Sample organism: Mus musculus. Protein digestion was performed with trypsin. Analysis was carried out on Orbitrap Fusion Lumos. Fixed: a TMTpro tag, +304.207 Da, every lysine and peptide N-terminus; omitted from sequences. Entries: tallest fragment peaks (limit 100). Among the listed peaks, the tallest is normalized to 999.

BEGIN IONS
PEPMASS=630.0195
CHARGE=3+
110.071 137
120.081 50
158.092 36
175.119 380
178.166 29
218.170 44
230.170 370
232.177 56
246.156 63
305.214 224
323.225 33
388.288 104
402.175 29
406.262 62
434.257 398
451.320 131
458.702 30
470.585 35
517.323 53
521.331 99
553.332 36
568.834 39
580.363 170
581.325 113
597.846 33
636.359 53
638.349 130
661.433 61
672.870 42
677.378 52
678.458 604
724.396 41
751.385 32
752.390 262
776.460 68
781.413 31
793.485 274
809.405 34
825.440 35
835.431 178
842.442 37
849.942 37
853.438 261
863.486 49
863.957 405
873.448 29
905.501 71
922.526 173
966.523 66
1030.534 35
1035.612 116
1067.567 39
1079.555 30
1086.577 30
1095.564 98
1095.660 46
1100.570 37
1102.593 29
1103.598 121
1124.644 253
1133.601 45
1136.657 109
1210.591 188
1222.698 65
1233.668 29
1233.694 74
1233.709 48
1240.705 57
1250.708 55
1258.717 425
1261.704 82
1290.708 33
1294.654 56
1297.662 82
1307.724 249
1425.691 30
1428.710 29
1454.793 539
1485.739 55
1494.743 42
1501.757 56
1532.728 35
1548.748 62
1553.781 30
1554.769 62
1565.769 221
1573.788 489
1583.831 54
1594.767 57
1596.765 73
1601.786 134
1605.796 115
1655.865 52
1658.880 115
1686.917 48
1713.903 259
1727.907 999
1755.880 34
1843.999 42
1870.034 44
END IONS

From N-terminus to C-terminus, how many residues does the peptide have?
Residue count: 11.

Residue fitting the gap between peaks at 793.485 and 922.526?
A residue mass of 129.043, that of glutamate (E), matches the observed gap of 129.041.

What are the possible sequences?
EFGNTLEDKAR (0.99)

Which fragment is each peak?
120.081 is F immonium, 158.092 is y1-NH3+, 175.119 is y1+, 246.156 is y2+, 305.214 is cleaved tag, 406.262 is a1+, 434.257 is b1+, 553.332 is a2+, 568.834 is y7++, 581.325 is b2+, 638.349 is b3+, 661.433 is y3-NH3+, 677.378 is internal-EDK, 678.458 is y3+, 724.396 is a4+, 752.390 is b4+, 776.460 is y4-NH3+, 793.485 is y4+, 825.440 is a5+, 835.431 is b5-H2O+, 853.438 is b5+, 905.501 is y5-NH3+, 922.526 is y5+, 966.523 is b6+, 1035.612 is y6+, 1067.567 is a7+, 1095.564 is b7+, 1136.657 is y7+, 1210.591 is b8+, 1233.668 is y8-NH3+, 1250.708 is y8+, 1290.708 is y9-NH3+, 1307.724 is y9+, 1454.793 is y10+

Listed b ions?
b1, b2, b3, b4, b5, b6, b7 and b8.

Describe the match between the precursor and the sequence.
The error is +1.0 ppm relative to the theoretical m/z of 630.0189.